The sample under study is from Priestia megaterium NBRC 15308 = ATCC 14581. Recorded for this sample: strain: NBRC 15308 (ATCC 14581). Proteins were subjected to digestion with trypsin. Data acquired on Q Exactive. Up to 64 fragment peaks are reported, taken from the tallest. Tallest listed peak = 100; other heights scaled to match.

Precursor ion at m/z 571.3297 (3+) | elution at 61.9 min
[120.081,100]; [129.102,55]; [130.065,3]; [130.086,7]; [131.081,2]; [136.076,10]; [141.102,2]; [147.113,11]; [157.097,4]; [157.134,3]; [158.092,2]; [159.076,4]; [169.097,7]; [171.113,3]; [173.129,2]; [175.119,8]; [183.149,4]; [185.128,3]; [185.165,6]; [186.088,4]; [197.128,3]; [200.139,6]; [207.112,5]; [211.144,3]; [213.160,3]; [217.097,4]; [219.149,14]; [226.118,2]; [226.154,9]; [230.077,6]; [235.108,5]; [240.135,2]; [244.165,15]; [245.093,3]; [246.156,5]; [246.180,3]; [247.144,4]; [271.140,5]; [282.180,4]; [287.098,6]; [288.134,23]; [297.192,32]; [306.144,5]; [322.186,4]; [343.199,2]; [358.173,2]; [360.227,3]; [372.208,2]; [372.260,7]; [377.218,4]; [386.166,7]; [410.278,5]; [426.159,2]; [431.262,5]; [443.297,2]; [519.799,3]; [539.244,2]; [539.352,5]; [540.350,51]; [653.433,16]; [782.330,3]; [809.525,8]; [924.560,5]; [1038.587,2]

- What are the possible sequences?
  ASFVLGVNDGVIPAKPK
How sure: near certain

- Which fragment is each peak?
    120.081 immonium F
  129.102 y1-H2O
  130.086 y1-NH3
  131.081 a2
  141.102 PA-CO internal
  147.113 y1
  157.097 GV internal
  159.076 b2
  169.097 PA internal
  171.113 LG internal
  183.149 IP-CO internal
  185.165 VL-CO internal
  200.139 AK internal
  207.112 SF-CO internal
  211.144 IP internal
  213.160 VL internal
  217.097 SF-H2O internal
  219.149 FV-CO internal
  226.154 y2-H2O
  230.077 ND internal
  235.108 SF internal
  244.165 y2
  247.144 FV internal
  271.140 GVN internal
  282.180 IPA internal
  287.098 NDG internal
  288.134 b3-H2O
  297.192 PAK internal
  306.144 b3
  360.227 FVL internal
  372.260 y3
  386.166 GVND internal
  410.278 IPAK internal
  443.297 y4
  519.799 y10(2+)
  540.350 y5
  653.433 y6
  809.525 y8
  1038.587 y10

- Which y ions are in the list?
  y1, y2, y3, y4, y5, y6, y8 and y10.

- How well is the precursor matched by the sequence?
  Taking 571.3296 as the calculated m/z, the error equals +0.2 ppm.

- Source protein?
  ATP-dependent helicase/deoxyribonuclease subunit B (addB, A0A0B6APK4), residues 602 to 618.

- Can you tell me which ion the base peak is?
  Peak at m/z 120.081, assigned immonium F: the immonium ion of phenylalanine.